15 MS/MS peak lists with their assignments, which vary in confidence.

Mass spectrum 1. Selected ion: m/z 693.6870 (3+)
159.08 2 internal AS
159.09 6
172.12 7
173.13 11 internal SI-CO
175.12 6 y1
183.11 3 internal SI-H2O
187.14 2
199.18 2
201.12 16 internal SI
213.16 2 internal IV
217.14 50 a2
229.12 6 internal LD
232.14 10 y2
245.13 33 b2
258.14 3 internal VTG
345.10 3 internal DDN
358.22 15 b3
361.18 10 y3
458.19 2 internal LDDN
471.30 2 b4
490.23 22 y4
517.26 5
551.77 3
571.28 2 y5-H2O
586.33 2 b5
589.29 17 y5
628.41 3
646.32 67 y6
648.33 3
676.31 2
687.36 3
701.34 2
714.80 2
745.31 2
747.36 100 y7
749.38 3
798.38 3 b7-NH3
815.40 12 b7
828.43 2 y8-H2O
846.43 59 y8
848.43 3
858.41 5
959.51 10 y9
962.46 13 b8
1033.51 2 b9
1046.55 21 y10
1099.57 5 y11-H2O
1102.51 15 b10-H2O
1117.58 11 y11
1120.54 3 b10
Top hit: MILLDDNFASIVTGVEEGR (confidence 99%)
Elemental formula: C90H147N23O31S | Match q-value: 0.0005 | Precursor neutral mass: 2078.039 Da | Specificity: one end was not made by the enzyme

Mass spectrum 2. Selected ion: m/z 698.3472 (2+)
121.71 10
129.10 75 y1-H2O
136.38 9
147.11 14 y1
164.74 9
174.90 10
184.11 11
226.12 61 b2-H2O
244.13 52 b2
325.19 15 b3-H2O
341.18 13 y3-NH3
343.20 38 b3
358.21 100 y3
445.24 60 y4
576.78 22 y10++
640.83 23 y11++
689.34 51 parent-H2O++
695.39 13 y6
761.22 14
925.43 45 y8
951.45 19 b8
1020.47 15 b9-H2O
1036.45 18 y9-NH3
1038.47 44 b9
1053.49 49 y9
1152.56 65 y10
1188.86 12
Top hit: DKVQDN(deam)HLSPNK (confidence 90%)
Elemental formula: C58H94N18O22 | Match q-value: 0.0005 | Precursor neutral mass: 1394.680 Da

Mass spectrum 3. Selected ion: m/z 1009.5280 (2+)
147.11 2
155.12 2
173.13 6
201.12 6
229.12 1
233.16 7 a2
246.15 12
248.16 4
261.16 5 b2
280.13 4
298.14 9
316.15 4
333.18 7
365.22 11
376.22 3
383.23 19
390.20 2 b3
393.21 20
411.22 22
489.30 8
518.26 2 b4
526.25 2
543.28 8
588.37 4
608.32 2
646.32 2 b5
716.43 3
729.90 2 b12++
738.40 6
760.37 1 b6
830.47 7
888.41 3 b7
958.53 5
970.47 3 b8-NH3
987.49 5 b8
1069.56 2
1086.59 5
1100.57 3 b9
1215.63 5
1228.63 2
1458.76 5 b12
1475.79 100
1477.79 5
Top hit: FLEQQNQVLETKWELL (confidence 85%); else another sequence or form (confidence 15%)
Elemental formula: C93H144N22O28 | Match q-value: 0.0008 | Precursor neutral mass: 2017.041 Da | Specificity: one end was not made by the enzyme

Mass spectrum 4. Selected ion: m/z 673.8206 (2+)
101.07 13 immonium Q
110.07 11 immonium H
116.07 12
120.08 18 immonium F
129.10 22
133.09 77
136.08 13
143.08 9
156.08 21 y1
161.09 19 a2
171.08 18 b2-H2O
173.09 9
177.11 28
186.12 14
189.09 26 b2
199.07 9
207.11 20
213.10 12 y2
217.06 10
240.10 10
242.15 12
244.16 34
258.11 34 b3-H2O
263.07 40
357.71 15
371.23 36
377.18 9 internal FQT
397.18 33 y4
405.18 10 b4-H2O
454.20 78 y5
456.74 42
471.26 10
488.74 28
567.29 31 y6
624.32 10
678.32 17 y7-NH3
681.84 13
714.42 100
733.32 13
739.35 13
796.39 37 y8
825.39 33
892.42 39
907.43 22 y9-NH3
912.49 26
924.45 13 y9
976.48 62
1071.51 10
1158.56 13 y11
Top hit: STSFQTQLGPSGH (confidence 99%)
Elemental formula: C57H87N17O21 | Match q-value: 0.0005 | Precursor neutral mass: 1345.627 Da | Specificity: one end was not made by the enzyme

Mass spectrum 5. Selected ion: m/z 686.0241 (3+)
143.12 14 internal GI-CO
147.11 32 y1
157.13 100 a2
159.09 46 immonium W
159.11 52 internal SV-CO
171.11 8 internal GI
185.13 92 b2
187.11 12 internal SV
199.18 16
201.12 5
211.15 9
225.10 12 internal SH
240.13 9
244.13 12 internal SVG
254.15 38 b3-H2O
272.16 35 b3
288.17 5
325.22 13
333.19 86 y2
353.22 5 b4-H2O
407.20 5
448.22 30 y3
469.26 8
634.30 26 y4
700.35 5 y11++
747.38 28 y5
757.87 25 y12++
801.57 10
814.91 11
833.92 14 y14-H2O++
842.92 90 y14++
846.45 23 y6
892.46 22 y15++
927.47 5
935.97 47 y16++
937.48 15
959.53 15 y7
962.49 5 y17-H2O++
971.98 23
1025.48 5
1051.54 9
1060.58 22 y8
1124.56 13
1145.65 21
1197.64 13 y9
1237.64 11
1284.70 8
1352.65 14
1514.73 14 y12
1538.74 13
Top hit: LASVGIDDSHTIVLWDWK with an M+1 precursor (confidence 99%)
Elemental formula: C95H143N23O28 | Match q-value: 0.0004 | Precursor neutral mass: 2055.050 Da (M+1 peak)

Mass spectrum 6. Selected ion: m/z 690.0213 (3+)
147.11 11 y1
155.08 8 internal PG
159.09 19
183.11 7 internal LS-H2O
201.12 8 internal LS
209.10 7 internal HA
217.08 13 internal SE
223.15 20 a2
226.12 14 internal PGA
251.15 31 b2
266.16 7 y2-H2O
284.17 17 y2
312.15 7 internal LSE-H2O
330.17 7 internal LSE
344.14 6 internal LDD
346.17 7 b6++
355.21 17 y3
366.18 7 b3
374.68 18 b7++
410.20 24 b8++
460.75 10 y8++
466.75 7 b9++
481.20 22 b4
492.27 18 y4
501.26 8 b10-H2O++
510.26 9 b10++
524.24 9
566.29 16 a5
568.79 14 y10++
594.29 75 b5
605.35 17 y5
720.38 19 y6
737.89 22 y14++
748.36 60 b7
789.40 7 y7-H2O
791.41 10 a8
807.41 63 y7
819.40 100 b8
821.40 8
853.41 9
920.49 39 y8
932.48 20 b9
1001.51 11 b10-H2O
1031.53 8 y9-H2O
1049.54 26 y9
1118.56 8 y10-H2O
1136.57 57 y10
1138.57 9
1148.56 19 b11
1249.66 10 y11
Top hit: HLDDLPGALSELSDLHAHK (confidence 99%)
Elemental formula: C90H142N26O30 | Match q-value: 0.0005 | Precursor neutral mass: 2067.042 Da | Specificity: one end was not made by the enzyme

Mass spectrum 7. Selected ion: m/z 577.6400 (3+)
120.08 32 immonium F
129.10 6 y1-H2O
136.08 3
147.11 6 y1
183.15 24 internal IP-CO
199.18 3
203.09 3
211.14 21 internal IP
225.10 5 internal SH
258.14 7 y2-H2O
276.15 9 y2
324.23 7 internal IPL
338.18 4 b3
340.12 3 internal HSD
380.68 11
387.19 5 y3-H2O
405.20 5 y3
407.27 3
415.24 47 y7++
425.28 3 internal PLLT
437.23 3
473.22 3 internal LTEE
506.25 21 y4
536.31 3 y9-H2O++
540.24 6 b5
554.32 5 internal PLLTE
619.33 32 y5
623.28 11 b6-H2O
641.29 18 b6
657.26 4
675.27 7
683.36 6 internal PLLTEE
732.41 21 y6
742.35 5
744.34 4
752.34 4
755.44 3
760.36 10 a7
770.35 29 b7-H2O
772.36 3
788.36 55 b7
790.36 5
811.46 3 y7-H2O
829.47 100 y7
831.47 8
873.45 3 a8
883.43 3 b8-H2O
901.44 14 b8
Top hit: LSHSDTFIPLLTEEK with an M+1 precursor (confidence 99%)
Elemental formula: C78H124N18O26 | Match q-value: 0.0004 | Precursor neutral mass: 1729.898 Da (M+1 peak)

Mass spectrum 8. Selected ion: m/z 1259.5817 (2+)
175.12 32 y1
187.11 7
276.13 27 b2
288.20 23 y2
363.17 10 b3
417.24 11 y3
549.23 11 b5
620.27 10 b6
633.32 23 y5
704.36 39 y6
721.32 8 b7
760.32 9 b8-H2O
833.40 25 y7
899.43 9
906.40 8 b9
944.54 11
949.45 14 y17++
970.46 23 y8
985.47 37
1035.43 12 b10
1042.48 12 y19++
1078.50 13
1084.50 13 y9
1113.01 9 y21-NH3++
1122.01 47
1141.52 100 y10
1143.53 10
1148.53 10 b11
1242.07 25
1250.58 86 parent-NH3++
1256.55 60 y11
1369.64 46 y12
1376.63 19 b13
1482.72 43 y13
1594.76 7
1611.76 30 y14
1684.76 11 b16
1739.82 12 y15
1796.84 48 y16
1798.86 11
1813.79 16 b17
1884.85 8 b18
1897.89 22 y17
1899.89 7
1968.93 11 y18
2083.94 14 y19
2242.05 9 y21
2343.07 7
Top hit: FQSADATGQELLDGNHEASEEIR with an M+1 precursor (confidence 99%)
Elemental formula: C104H161N31O42 | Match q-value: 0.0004 | Precursor neutral mass: 2517.149 Da (M+1 peak)

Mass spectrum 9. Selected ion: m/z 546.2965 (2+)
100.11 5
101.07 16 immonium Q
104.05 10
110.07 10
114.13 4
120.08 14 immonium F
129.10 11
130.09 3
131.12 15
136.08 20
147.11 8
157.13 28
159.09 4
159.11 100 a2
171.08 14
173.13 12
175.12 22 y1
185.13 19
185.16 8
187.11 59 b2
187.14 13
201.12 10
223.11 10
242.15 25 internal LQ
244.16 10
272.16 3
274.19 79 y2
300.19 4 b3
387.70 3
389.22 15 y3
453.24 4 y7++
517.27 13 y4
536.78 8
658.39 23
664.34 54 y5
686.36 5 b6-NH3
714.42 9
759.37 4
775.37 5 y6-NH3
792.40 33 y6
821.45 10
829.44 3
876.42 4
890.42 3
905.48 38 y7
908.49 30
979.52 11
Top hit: SVLQFQN(deam)VR (confidence 99%)
Elemental formula: C48H78N14O15 | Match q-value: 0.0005 | Precursor neutral mass: 1090.578 Da

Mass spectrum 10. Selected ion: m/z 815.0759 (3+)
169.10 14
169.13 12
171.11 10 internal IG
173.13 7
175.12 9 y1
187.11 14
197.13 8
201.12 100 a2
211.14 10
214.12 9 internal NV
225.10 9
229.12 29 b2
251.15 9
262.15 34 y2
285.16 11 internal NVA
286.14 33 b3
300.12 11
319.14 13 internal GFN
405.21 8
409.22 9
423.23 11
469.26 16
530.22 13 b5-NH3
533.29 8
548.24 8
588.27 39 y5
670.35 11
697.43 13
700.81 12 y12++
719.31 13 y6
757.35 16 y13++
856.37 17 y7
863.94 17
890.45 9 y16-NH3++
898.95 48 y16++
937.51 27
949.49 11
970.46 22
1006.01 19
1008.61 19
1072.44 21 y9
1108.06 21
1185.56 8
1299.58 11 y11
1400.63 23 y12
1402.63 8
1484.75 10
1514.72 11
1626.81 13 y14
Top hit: DIGFNVAVLLTNLSEHMPNDSR with an M+1 precursor (confidence 50%); else DIGFN(deam)VAVLLTNLSEHMPNDSR (confidence 50%)
Precursor neutral mass: 2442.206 Da (M+1 peak)

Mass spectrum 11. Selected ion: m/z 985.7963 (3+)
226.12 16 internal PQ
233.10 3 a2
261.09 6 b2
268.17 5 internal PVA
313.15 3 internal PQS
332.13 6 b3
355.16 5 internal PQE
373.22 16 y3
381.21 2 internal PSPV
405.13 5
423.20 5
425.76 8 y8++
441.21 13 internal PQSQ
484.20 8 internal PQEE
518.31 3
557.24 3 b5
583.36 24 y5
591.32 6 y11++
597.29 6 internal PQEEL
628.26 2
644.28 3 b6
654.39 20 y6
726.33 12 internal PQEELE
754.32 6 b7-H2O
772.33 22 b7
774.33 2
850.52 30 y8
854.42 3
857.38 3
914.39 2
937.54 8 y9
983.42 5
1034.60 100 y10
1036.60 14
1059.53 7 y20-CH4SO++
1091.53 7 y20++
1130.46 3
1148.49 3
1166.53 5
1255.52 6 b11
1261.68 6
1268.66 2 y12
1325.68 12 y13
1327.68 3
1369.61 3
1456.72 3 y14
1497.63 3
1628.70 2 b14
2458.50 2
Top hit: EMAPQSQPQEELEMGSM(ox)PSPVAPLPTR with an M+2 precursor (confidence 99%)
Elemental formula: C124H201N33O44S3 | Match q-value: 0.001 | Precursor neutral mass: 2954.367 Da (M+2 peak)

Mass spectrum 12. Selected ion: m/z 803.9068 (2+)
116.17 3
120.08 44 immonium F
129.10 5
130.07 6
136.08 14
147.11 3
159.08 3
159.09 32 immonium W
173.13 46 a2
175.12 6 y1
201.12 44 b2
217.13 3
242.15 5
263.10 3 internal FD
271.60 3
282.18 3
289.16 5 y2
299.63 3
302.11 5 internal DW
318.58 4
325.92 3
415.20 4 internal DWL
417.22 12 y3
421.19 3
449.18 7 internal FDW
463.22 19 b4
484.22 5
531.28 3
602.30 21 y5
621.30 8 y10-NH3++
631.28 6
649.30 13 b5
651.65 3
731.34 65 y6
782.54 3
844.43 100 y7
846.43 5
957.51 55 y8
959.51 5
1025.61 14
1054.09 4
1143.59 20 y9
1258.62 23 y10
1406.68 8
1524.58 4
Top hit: SLFDWLLENAQNR with an M+1 precursor (confidence 99%)
Elemental formula: C72H108N20O22 | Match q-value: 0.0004 | Precursor neutral mass: 1605.799 Da (M+1 peak)

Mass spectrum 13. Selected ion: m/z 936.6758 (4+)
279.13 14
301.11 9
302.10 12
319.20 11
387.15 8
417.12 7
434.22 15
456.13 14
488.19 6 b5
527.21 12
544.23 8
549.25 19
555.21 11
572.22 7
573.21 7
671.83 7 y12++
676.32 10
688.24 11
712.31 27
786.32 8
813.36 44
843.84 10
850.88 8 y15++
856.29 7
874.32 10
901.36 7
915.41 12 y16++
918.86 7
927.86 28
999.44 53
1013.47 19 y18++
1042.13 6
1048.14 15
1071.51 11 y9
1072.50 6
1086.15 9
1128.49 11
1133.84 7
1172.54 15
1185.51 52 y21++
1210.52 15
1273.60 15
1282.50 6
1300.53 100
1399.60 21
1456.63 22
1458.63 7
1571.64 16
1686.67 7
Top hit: IDDGSLTSQTKPEDDNPVENEDASIHETASLEER with an M+2 precursor (confidence 30%); else IDDGSLTSQTKPEDDN(deam)PVENEDASIHETASLEER with an M+1 precursor (confidence 20%); else another sequence or form (confidence 50%)
Precursor neutral mass: 3742.674 Da (M+2 peak)

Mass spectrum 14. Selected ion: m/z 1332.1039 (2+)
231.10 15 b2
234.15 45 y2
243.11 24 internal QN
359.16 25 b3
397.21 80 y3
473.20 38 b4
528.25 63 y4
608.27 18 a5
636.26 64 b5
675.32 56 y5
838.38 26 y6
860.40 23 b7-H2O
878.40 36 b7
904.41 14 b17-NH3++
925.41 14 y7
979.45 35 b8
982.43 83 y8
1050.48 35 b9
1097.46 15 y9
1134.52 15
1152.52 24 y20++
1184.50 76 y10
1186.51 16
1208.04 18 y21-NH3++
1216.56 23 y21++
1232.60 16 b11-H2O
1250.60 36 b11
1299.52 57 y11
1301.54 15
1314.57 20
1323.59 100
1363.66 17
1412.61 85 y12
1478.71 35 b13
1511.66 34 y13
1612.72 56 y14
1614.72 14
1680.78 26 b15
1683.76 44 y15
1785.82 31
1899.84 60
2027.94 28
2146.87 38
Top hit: TEQNYKNTATVLDSDGSYFMYSK with an M+1 precursor (confidence 99%)
Elemental formula: C116H172N28O42S | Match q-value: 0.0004 | Precursor neutral mass: 2662.193 Da (M+1 peak)

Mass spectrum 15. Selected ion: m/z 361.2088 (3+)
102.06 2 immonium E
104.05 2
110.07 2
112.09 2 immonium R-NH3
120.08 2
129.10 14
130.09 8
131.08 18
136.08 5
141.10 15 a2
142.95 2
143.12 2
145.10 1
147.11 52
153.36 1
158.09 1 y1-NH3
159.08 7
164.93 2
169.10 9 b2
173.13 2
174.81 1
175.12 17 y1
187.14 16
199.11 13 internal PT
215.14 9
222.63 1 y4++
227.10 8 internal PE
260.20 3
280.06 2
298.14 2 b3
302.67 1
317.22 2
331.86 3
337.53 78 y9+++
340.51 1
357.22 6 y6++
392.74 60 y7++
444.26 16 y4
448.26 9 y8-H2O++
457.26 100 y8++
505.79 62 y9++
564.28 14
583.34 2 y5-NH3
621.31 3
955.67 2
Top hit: APEALRPTAR (confidence 99%)
Elemental formula: C46H80N16O14 | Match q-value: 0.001 | Precursor neutral mass: 1080.605 Da

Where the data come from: In terms of species, the sample is from Mus musculus. For digestion, trypsin was used. The spectra were recorded on Q Exactive.